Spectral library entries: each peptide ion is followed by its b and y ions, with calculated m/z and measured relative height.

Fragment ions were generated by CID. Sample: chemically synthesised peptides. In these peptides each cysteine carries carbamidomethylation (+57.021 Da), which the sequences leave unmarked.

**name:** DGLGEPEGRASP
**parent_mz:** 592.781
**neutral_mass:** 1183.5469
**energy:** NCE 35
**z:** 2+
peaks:
  173.056; 1 = b2
  203.103; 3 = y2
  274.140; 1 = y3
  286.140; 3 = b3
  308.656; 1 = y6 2+
  343.161; 2 = b4
  357.182; 3 = y7 2+
  421.704; 1 = y8 2+
  430.241; 2 = y4
  450.215; 2 = y9 2+
  456.215; 2 = b9 2+
  472.204; 35 = b5
  487.262; 8 = y5
  491.733; 4 = b10 2+
  506.757; 5 = y10 2+
  535.249; 51 = b11 2+
  535.267; 51 = y11 2+
  569.257; 5 = b6
  616.305; 2 = y6
  698.299; 4 = b7
  713.358; 100 = y7
  755.321; 2 = b8
  842.400; 7 = y8
  899.422; 12 = y9
  911.422; 4 = b9
  982.459; 9 = b10
  1012.506; 2 = y10
  1069.491; 34 = b11
  1069.527; 34 = y11
$$$$

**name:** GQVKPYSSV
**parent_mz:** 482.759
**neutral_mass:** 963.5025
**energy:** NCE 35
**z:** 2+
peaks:
  186.087; 57 = b2
  205.118; 20 = y2
  207.129; 1 = b4 2+
  285.156; 57 = b3
  292.150; 6 = y3
  337.187; 2 = b6 2+
  340.684; 1 = y6 2+
  380.703; 3 = b7 2+
  390.219; 3 = y7 2+
  413.251; 14 = b4
  424.219; 82 = b8 2+
  454.248; 7 = y8 2+
  455.214; 19 = y4
  510.303; 1 = b5
  552.266; 33 = y5
  673.367; 17 = b6
  680.361; 98 = y6
  760.399; 36 = b7
  779.430; 100 = y7
  847.431; 48 = b8
$$$$

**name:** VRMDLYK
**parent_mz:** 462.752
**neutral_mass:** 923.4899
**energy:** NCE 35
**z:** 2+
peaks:
  147.113; 14 = y1
  251.626; 1 = b4 2+
  256.177; 3 = b2
  310.176; 14 = y2
  335.167; 1 = y5 2+
  387.217; 2 = b3
  389.699; 2 = b6 2+
  413.218; 3 = y6 2+
  423.260; 62 = y3
  502.244; 89 = b4
  538.287; 2 = y4
  615.328; 48 = b5
  669.328; 7 = y5
  778.392; 100 = b6
  825.429; 1 = y6
$$$$

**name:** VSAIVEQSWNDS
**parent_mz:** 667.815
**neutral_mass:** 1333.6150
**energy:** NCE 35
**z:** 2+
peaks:
  221.077; 6 = y2
  258.145; 3 = b3
  335.120; 10 = y3
  371.229; 33 = b4
  470.297; 56 = b5
  521.199; 28 = y4
  599.340; 43 = b6
  608.231; 67 = y5
  727.398; 60 = b7
  736.290; 46 = y6
  814.430; 15 = b8
  865.332; 100 = y7
  964.401; 40 = y8
  1000.510; 39 = b9
  1077.485; 3 = y9
  1114.553; 12 = b10
  1148.522; 1 = y10
  1229.580; 5 = b11
$$$$

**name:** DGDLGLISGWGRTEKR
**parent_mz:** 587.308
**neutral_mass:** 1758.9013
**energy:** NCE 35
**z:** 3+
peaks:
  173.056; 1 = b2
  175.119; 1 = y1
  267.156; 1 = y4 2+
  288.083; 14 = b3
  303.214; 4 = y2
  345.206; 1 = y5 2+
  373.717; 4 = y6 2+
  401.167; 3 = b4
  432.257; 1 = y3
  458.188; 4 = b5
  466.757; 2 = y7 2+
  533.304; 1 = y4
  538.783; 17 = y9 2+
  571.272; 7 = b6
  595.325; 28 = y10 2+
  614.309; 1 = b12 2+
  651.867; 11 = y11 2+
  664.833; 1 = b13 2+
  680.378; 100 = y12 2+
  684.356; 3 = b7
  689.405; 1 = y5
  729.355; 2 = b14 2+
  736.920; 25 = y13 2+
  746.427; 1 = y6
  771.388; 2 = b8
  794.434; 8 = y14 2+
  822.944; 1 = y15 2+
  828.410; 2 = b9
  932.506; 1 = y7
  989.528; 1 = y8
  1014.489; 1 = b10
  1071.510; 1 = b11
  1189.644; 1 = y10
  1227.612; 1 = b12
  1328.659; 1 = b13
  1457.702; 1 = b14
$$$$

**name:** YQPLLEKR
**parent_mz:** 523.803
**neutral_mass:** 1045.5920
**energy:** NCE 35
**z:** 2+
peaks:
  175.119; 1 = y1
  273.174; 1 = y4 2+
  292.129; 29 = b2
  303.214; 9 = y2
  329.716; 1 = y5 2+
  378.242; 19 = y6 2+
  389.182; 1 = b3
  432.257; 2 = y3
  442.272; 1 = y7 2+
  502.266; 3 = b4
  545.341; 3 = y4
  615.350; 1 = b5
  658.425; 1 = y5
  744.393; 6 = b6
  755.477; 100 = y6
  872.488; 1 = b7
  883.536; 1 = y7
$$$$

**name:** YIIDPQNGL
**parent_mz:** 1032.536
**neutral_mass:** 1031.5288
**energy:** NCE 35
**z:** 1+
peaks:
  390.239; 1 = b3
  431.225; 2 = y4
  505.266; 4 = b4
  528.278; 100 = y5
  602.318; 1 = b5
  643.305; 43 = y6
  730.377; 14 = b6
  756.389; 16 = y7
  844.420; 30 = b7
  869.473; 1 = y8
  901.441; 31 = b8
$$$$